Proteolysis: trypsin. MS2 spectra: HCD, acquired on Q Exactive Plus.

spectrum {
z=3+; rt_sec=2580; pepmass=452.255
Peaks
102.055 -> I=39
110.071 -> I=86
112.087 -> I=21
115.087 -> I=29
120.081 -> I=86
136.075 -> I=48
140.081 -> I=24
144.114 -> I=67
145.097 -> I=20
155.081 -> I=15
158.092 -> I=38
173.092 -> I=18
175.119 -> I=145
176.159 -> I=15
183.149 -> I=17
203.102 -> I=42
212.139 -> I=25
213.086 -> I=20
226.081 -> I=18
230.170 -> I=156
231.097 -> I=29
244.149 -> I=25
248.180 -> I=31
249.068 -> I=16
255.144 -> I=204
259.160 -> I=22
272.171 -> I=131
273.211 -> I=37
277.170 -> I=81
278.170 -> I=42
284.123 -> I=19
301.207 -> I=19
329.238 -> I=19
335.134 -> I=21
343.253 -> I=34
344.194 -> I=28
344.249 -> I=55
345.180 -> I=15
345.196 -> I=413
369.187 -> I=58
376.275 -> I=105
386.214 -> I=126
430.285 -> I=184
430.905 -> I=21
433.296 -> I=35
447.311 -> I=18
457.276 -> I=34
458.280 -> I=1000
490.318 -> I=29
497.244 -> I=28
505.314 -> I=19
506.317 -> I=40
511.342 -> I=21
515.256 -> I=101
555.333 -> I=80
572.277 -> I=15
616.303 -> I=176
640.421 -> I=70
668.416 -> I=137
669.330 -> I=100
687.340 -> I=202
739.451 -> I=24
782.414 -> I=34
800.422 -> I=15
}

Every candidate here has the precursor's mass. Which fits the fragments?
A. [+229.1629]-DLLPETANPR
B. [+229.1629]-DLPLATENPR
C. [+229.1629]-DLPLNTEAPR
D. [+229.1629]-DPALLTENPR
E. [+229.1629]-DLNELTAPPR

B; [+229.1629]-DLPLATENPR. The matched b and y ions number 7 for A, 12 for B, 8 for C, 7 for D and 4 for E.

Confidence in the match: 99%
Identified fragments:
  102.06 Imm-E
  112.09 Imm-R-NH3
  145.10 int(AT-CO)
  155.08 int(AT-H2O)
  158.09 y1-NH3
  173.09 int(AT)
  175.12 y1
  203.10 int(TE-CO)
  213.09 int(TE-H2O)
  230.17 intact tag
  231.10 int(TE)
  255.14 y2-NH3
  272.17 y2
  345.20 b1
  369.19 y3-NH3
  386.21 y3
  430.29 a2
  458.28 b2
  497.24 y4-H2O
  515.26 y4
  555.33 b3
  616.30 y5
  640.42 a4
  668.42 b4
  669.33 y6-H2O
  687.34 y6
  739.45 b5
  782.41 y7-H2O
  800.42 y7